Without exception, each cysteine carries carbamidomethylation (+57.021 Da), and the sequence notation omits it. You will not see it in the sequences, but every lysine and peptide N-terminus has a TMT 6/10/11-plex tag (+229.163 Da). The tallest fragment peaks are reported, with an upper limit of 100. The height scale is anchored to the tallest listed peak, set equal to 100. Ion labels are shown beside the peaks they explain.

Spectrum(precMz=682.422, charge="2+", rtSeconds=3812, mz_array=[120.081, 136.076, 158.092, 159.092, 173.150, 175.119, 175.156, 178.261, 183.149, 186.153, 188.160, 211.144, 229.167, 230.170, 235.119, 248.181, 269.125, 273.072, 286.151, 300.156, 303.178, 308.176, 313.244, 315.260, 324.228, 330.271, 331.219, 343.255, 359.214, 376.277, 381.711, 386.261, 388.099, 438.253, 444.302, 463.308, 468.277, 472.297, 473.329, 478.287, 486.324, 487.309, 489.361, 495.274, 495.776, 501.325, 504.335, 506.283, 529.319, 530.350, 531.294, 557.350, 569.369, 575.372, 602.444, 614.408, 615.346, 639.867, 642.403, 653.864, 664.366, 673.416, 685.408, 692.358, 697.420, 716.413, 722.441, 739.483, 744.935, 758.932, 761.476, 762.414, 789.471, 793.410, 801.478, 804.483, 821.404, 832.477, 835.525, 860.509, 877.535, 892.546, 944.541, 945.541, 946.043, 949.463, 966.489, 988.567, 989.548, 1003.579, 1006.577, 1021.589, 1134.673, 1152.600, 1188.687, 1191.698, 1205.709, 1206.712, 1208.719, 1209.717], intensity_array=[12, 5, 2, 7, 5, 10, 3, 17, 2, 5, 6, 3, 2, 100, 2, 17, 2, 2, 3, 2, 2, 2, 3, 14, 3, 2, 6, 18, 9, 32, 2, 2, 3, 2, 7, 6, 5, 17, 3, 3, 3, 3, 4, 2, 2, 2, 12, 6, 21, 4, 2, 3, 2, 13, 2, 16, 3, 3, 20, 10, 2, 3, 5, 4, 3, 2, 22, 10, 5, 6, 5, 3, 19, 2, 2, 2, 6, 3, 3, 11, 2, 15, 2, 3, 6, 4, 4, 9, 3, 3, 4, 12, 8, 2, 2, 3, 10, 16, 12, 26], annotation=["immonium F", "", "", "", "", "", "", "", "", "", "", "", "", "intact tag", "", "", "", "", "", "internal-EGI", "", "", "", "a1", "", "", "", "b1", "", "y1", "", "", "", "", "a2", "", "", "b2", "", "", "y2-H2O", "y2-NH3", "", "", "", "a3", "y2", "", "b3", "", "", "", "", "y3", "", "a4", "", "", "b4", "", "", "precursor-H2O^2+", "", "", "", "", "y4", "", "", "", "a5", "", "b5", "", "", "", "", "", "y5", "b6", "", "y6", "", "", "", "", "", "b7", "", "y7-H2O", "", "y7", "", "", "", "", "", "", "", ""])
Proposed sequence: LEGIFAQK
Reliability: high
Elemental formula: C58[13C]8H108N12[15N]2O16; Explained intensity: 53%; Neutral mass: 1362.829 Da; Stretches of unproven order: none

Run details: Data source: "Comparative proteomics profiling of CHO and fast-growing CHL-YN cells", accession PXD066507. In terms of species, the sample is from Cricetulus griseus. Proteolysis: trypsin. How were the spectra acquired? On Orbitrap Fusion Lumos, using HCD.